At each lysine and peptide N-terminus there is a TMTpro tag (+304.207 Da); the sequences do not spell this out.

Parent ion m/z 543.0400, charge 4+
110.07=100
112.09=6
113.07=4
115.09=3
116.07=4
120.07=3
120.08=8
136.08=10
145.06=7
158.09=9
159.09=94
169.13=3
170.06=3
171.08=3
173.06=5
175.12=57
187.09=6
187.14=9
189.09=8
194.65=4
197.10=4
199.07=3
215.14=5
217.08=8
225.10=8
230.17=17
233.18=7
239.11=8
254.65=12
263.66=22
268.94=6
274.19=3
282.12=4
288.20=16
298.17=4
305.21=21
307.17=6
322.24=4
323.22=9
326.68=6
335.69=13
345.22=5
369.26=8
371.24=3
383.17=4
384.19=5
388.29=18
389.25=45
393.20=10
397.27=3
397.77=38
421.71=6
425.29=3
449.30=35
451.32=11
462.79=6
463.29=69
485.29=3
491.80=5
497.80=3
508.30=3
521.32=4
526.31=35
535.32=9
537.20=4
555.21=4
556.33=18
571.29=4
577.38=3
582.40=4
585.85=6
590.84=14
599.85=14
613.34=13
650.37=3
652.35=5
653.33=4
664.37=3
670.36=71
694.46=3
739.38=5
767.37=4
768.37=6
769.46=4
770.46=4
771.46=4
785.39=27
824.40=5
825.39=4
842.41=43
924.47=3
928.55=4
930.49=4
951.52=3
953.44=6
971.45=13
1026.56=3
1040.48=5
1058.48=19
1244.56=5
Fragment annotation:
110.07  imm(H)
112.09  imm(R-NH3)
145.06  GS internal
158.09  y1-NH3+
159.09  imm(W)
173.06  GN(deam) internal
175.12  y1+
187.14  TI-CO internal
189.09  SE-CO internal
197.10  SH-CO internal
199.07  SE-H2O internal
215.14  TI internal
217.08  SE internal
225.10  SH internal
239.11  HT internal
254.65  y4-H2O++
263.66  y4++
282.12  GSH internal
288.20  y2+
298.17  y5-H2O++
305.21  cleaved tag
307.17  y5++
326.68  y6-H2O++
335.69  y6++
369.26  b1++
371.24  y3-H2O+
383.17  GSHT internal
384.19  y7-H2O++
389.25  y3+
393.20  y7++
397.77  b2++
421.71  y8++
463.29  b3++
508.30  y4-H2O+
526.31  y4+
556.33  b4++
590.84  b5-H2O++
599.85  b5++
613.34  y5+
652.35  y6-H2O+
653.33  y6-NH3+
664.37  b6++
670.36  y6+
768.37  y7-NH3+
785.39  y7+
824.40  y8-H2O+
825.39  y8-NH3+
842.41  y8+
953.44  y9-H2O+
971.45  y9+
1040.48  y10-H2O+
1058.48  y10+
1244.56  y11+
Proposed peptide: KGMWSEGN(deam)GSHTIR - 99%
PTMs: deamidation on N8
Formula: C81[13C]14H151N23[15N]4O28S
Monoisotopic mass: 2168.1294 Da
Explained intensity: 77%
Bond coverage: 13 of 13
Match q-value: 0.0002
Protein match: Staphylococcal nuclease domain-containing protein 1 (SND1, Q7KZF4)
Taxon: Homo sapiens
Observed mass: 2168.131 Da
Residues the ladder does not order: none

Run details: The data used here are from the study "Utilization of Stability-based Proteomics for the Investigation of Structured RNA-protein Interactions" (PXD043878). Organism(s): Homo sapiens. Experimental condition: strain: LNCaP; material: nuclear lysate. Protease: trypsin. Setup: Orbitrap Exploris 480, HCD.